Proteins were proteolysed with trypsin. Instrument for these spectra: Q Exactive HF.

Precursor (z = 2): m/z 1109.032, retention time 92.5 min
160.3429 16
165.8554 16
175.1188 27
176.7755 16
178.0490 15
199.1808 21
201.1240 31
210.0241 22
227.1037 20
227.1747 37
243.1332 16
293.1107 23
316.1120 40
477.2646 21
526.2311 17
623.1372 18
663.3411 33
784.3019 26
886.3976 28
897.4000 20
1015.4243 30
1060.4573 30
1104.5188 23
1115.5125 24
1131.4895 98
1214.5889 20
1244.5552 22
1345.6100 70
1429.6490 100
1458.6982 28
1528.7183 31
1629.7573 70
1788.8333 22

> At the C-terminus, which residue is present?
Arginine, i.e. R.

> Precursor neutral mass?
It is 2216.049 Da, since (m/z − 1.00728) × 2 gives that value.

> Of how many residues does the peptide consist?
The peptide is 19 residues long.

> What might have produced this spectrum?
SIIDDNTLTIAYLSDDEYR
Reliability: 0.99

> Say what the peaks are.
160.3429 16 ?
165.8554 16 ?
175.1188 27 y1
176.7755 16 ?
178.0490 15 ?
199.1808 21 ?
201.1240 31 b2
210.0241 22 ?
227.1037 20 ?
227.1747 37 ?
243.1332 16 ?
293.1107 23 ?
316.1120 40 ?
477.2646 21 ?
526.2311 17 ?
623.1372 18 ?
663.3411 33 ?
784.3019 26 y6
886.3976 28 y15-17^2
897.4000 20 y7
1015.4243 30 ?
1060.4573 30 y8
1104.5188 23 ?
1115.5125 24 ?
1131.4895 98 y9
1214.5889 20 ?
1244.5552 22 y10
1345.6100 70 y11
1429.6490 100 ?
1458.6982 28 y12
1528.7183 31 ?
1629.7573 70 ?
1788.8333 22 y15

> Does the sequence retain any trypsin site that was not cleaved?
No missed sites.